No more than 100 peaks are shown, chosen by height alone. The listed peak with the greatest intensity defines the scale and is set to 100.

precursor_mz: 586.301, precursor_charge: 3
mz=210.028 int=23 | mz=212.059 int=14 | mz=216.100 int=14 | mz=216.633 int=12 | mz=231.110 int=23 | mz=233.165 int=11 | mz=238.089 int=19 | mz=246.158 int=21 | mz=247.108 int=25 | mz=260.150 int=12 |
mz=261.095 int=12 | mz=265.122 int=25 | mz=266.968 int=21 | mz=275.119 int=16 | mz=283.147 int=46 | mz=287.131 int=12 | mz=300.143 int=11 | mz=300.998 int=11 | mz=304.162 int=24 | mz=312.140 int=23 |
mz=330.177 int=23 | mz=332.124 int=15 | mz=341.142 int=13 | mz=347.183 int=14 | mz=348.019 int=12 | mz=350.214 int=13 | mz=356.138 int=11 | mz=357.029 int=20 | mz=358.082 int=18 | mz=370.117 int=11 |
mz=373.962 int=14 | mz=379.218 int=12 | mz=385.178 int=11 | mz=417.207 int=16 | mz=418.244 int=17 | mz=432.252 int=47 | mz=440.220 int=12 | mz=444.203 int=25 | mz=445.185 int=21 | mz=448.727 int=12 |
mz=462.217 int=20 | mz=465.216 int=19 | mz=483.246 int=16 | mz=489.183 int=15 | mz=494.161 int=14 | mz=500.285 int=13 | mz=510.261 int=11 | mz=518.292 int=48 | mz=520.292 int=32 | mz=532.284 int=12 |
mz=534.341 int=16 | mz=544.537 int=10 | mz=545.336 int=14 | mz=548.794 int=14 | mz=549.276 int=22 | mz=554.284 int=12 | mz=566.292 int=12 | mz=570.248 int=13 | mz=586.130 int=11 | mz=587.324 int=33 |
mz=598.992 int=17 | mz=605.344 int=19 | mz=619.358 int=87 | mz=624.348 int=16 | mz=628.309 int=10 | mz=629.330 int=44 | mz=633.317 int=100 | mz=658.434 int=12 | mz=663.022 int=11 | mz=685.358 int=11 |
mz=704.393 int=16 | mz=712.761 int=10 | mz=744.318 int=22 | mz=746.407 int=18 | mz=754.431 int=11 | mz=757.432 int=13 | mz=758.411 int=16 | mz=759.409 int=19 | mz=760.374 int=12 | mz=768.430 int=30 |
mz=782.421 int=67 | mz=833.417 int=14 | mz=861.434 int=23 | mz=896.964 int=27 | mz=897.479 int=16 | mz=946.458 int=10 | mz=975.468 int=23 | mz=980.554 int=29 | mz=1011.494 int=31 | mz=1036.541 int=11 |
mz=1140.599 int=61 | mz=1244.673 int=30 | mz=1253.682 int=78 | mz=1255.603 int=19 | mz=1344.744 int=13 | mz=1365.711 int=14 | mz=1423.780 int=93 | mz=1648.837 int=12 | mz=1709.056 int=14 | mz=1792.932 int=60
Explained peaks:
304.162  y2+ +ER
518.292  y4+ +TL
633.317  y5+ +D
746.407  y6+ +L
861.434  y7+ +D
975.468  y8+ +N
520.292  b4+
619.358  b5+ +V
782.421  b6+ +Y
448.727  b7++ +N
1011.494  b8+ +D
287.131  y2-NH3+
500.285  y4-H2O+
440.220  b7-NH3++
554.284  b9-NH3++
754.431  a6+
Peptide: SRYLVYNDLDTLER
ID confidence: 99%
Next best: -
Modified residues: none
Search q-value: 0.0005
Protein: Small ribosomal subunit protein bS1m (MRP51, Q02950)
Residues: 60-73
Taxon: Saccharomyces cerevisiae

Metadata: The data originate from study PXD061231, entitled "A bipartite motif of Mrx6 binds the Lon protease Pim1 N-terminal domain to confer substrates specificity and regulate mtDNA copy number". organism=Saccharomyces cerevisiae. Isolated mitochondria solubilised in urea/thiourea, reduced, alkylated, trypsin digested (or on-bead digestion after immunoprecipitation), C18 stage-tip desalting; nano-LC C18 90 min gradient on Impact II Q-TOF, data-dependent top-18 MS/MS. Sample details: material: mitochondria. The proteins had been digested by trypsin. Instrument of acquisition: impact II. Peaks come from MaxQuant's processed lists, in which most multiply charged fragments are given as 1+.